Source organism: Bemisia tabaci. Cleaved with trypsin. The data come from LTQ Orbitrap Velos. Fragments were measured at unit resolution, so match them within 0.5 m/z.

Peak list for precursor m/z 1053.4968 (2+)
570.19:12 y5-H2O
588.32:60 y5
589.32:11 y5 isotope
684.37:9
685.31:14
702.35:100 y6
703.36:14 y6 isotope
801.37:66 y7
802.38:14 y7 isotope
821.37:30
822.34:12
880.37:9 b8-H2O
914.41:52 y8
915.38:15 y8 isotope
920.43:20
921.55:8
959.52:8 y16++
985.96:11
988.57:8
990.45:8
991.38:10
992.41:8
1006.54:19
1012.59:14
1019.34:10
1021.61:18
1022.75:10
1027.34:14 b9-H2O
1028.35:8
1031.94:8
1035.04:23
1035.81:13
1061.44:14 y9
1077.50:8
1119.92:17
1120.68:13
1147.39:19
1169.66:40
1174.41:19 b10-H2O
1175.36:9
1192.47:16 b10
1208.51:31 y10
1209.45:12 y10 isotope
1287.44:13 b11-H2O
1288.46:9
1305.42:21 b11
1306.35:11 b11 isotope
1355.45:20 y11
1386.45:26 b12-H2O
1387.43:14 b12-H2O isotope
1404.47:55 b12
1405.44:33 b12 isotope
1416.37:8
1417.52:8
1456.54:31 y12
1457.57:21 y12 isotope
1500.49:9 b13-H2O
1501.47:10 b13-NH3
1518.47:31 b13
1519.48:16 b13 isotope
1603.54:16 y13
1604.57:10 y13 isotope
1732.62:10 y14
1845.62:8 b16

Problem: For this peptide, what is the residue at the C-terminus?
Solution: Lysine, symbol K.

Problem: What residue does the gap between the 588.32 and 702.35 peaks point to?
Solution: The residue mass of asparagine (N) is 114.04, which matches the gap of 114.03.

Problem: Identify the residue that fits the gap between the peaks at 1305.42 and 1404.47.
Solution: The gap is 99.05, which matches valine (V), residue mass 99.07.

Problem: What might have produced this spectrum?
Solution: TSGQEFTM[+15.9949]FFIVNPTENK
Reliability: 99%

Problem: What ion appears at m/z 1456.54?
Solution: m/z: 1456.54 | Ion: y12 | Description: the last 12 residues (TMFFIVNPTENK), charge 1+